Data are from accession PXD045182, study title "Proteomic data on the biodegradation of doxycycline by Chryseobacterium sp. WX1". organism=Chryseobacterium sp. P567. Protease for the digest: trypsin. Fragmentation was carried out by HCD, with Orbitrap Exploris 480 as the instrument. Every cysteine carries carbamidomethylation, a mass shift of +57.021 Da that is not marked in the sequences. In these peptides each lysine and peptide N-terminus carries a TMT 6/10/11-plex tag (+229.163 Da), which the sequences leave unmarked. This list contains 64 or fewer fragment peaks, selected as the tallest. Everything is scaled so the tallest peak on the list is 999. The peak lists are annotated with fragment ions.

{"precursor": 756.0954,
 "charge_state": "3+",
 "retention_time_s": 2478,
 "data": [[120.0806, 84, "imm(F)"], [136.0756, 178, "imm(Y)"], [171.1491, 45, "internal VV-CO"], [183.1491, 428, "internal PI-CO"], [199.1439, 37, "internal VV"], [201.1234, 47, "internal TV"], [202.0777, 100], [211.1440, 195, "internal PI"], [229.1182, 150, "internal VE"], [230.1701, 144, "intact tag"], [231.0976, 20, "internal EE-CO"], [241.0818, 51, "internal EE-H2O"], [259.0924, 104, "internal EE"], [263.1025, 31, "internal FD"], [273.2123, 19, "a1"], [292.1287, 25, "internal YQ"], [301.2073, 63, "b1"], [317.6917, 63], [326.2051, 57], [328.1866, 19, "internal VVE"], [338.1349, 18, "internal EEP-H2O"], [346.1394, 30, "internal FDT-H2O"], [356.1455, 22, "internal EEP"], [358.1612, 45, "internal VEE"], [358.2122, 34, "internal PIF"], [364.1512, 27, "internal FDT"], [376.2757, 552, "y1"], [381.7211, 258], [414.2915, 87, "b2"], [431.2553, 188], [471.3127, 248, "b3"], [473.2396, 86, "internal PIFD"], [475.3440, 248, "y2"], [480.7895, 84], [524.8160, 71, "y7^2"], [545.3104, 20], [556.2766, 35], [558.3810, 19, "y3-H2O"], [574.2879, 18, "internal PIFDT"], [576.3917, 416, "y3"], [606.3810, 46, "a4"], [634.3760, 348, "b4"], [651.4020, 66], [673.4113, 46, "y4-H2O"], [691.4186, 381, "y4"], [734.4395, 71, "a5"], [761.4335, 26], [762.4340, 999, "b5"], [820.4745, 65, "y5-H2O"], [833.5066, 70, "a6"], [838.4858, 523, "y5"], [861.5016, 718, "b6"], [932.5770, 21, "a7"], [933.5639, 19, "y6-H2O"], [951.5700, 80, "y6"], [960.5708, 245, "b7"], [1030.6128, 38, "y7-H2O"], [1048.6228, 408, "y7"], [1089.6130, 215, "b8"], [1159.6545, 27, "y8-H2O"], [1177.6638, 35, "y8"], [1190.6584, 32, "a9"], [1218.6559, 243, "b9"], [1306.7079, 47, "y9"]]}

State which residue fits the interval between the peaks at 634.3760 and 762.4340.
The spacing comes out at 128.0580. That corresponds to glutamine (Q), residue mass 128.0586.

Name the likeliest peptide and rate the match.
  ALGYQVVEEPIFDTVK [99%]

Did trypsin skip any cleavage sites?
No missed cleavages.

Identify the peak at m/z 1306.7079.
The peak at m/z 1306.7079 belongs to y9, i.e. the last 9 residues (EEPIFDTVK), charge 1+.

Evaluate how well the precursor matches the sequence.
Error -0.8 ppm vs. calculated m/z 756.0960.

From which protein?
glycine dehydrogenase (aminomethyl-transferring) (gcvP, A0A411DL98, Chryseobacterium indologenes), residues 373 to 388.